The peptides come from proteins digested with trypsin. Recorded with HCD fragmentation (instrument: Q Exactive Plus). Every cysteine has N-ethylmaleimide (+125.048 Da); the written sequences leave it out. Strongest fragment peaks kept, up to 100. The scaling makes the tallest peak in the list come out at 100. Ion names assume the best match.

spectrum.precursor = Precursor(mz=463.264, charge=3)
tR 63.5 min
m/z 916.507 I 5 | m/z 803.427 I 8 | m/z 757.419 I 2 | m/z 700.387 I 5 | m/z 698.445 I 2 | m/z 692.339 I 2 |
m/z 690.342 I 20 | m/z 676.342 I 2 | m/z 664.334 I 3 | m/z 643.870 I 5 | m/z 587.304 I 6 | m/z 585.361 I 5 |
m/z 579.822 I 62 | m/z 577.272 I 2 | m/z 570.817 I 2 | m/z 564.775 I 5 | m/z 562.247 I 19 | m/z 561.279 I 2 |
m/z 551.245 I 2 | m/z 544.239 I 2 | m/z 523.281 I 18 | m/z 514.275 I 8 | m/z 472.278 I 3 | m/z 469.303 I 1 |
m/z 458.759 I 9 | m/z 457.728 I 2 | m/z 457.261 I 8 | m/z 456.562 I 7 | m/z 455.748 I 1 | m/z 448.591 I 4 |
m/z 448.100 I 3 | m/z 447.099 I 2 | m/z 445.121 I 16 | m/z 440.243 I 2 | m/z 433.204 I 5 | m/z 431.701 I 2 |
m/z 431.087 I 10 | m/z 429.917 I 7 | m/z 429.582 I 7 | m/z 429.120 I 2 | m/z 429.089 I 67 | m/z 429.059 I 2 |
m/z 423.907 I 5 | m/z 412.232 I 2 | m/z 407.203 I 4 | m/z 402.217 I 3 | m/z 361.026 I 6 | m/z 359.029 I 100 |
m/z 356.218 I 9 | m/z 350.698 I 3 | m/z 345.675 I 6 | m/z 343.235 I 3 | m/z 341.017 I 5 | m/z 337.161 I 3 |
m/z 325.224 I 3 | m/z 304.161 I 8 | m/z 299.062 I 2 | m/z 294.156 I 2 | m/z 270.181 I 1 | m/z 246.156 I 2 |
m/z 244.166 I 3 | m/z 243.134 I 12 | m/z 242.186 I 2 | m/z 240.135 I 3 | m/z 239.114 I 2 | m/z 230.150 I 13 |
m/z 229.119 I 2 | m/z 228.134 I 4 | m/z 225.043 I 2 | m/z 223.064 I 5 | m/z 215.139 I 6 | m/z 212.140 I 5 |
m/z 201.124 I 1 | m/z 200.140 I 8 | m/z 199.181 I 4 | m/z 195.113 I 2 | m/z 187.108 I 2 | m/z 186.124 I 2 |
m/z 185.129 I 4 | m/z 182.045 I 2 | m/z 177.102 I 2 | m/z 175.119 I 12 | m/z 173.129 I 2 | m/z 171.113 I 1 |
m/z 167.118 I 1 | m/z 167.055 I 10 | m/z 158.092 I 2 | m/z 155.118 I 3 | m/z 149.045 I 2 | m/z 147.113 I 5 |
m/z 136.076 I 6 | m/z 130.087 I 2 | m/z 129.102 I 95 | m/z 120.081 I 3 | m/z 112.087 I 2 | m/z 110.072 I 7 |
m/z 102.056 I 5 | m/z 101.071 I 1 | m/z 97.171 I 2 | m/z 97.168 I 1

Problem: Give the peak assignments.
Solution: 102.056 -> E immonium | 112.087 -> R-NH3 immonium | 158.092 -> y1-NH3 | 175.119 -> y1 | 212.140 -> b2-H2O | 230.150 -> b2 | 304.161 -> y2 | 325.224 -> b3-H2O | 337.161 -> y5-NH3(2+) | 343.235 -> b3 | 345.675 -> y5(2+) | 356.218 -> int. IEI | 402.217 -> y6(2+) | 429.582 -> y10(3+) | 429.917 -> y10(3+)+i | 433.204 -> y3 | 457.261 -> precursor-H2O(3+) | 458.759 -> y7(2+) | 469.303 -> int. IEII | 472.278 -> b4 | 514.275 -> y8-H2O(2+) | 523.281 -> y8(2+) | 544.239 -> y4-H2O | 562.247 -> y4 | 570.817 -> y9-H2O(2+) | 579.822 -> y9(2+) | 585.361 -> b5 | 643.870 -> y10(2+) | 690.342 -> y5 | 698.445 -> b6 | 803.427 -> y6 | 916.507 -> y7

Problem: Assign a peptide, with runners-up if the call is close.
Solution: TKIEIIKEEER (very high, 99%)